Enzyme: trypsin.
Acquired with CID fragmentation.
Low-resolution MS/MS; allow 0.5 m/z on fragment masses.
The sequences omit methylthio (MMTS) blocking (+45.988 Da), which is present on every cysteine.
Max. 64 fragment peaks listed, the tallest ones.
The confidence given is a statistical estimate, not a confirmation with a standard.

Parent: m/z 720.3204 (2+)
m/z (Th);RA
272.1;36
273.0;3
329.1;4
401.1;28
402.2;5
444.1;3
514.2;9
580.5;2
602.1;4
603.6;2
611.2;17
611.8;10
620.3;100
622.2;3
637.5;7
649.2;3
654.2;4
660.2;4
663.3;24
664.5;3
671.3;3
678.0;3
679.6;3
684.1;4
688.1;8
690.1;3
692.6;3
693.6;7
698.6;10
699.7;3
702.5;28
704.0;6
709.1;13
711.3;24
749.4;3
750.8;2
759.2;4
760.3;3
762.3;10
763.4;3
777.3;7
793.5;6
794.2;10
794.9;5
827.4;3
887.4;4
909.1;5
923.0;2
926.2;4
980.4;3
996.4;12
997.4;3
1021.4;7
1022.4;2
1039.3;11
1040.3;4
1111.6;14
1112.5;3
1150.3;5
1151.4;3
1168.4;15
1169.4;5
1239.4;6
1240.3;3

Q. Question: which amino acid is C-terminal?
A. Arginine, written R.

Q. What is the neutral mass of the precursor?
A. (m/z − 1.00728) × 2 = 1438.626 Da.

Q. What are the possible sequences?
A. TVQDSM[Oxidation]VCLEPR 99%

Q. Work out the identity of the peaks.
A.
620.3	y10^2+
272.1	y2
401.1	y3
663.3	y5
711.3	p-H2O^2+
611.2	y10-H2O^2+
1168.4	b10
1111.6	y9
996.4	y8
1039.3	b9
762.3	y6
514.2	y4 or b5-NH3
777.3	b7
1021.4	b9-H2O
1239.4	y10
1169.4	b10 13C
1150.3	b10-H2O
402.2	y3 13C
1040.3	b9 13C
759.2	b7-H2O
329.1	b3
926.2	b8
660.2	b6-H2O
997.4	y8 13C
1112.5	y9 13C
444.1	b4
1240.3	y10 13C
763.4	y6 13C

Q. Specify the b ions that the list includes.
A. b3, b4, b7, b8, b9 and b10.

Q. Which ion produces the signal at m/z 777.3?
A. m/z 777.3 is labelled b7, which refers to the first 7 residues (TVQDSMV), charge 1+.

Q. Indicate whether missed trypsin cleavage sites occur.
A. No missed sites.

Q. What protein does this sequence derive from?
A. Kynureninase (kynu-1, Q18026, Caenorhabditis elegans), residues 195 to 206.